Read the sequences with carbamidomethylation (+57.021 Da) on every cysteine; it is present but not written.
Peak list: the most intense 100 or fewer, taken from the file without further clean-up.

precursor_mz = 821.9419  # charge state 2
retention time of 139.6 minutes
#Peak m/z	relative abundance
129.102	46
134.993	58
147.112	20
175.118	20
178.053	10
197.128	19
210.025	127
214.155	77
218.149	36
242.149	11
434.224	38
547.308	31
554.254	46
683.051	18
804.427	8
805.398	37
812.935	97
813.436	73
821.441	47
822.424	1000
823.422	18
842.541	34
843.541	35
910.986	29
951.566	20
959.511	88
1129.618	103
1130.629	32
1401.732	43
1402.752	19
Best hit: QLGSQGINANILTDAK
Probability: 90%
Modified residues: none | Chemical formula: C69H119N21O25 | Mass error: +0.4 ppm | Intensity explained: 33% | Protein: Flagellar hook-associated protein 2 (fliD, Q88ES7) | Precursor neutral mass: 1641.869 Da | Residues whose order the peaks leave open: Q1-L2, G3-Q5, G6-I7, N8-I11, T13-D14
Interpreted peaks: y1-H2O = 129.10, y1 = 147.11, a2 = 214.16, y2 = 218.15, b2 = 242.15, y4 = 434.22, y5 = 547.31, b6-NH3 = 554.25, precursor-H2O^2 = 812.94, precursor-H2O^2+i = 813.44, y9 = 959.51, y11 = 1129.62, y11+i = 1130.63, y14 = 1401.73

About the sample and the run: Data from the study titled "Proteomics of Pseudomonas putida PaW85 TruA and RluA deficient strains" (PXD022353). In terms of species, the sample is from Pseudomonas putida KT2440. Sample conditions: strain: PaW85 (KT2440 isogenic); material: whole cells; genotype: truA deletion; medium: M9 glucose + casamino acids; time: mid-log phase. Digest: trypsin. Instrument = LTQ Orbitrap XL.